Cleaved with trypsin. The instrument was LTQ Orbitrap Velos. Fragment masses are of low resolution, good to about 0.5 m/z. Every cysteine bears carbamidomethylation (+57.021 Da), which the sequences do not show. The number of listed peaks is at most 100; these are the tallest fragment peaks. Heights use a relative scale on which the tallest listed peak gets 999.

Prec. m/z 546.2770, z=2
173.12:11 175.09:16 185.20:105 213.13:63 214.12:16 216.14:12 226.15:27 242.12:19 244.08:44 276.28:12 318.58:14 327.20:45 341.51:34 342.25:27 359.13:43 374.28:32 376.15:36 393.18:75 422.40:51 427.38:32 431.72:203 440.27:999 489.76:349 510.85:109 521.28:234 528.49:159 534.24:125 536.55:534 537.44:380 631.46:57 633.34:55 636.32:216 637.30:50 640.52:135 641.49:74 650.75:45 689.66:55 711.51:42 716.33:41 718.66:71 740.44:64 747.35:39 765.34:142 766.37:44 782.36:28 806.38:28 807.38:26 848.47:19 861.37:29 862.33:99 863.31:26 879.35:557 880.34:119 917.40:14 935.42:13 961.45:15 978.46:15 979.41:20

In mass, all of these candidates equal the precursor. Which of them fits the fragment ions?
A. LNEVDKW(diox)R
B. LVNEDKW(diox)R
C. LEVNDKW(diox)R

Answer: B

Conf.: 0.90
Marked peaks:
175.09 y1
185.20 a2
213.13 b2
327.20 b3
376.15 y2-17
393.18 y2
440.27 y6(2+)
489.76 y7(2+)
521.28 y3
636.32 y4
637.30 y4 iso1
747.35 y5-18
765.34 y5
766.37 y5 iso1
861.37 y6-18
862.33 y6-17
863.31 y6-17 iso1
879.35 y6
880.34 y6 iso1
917.40 b7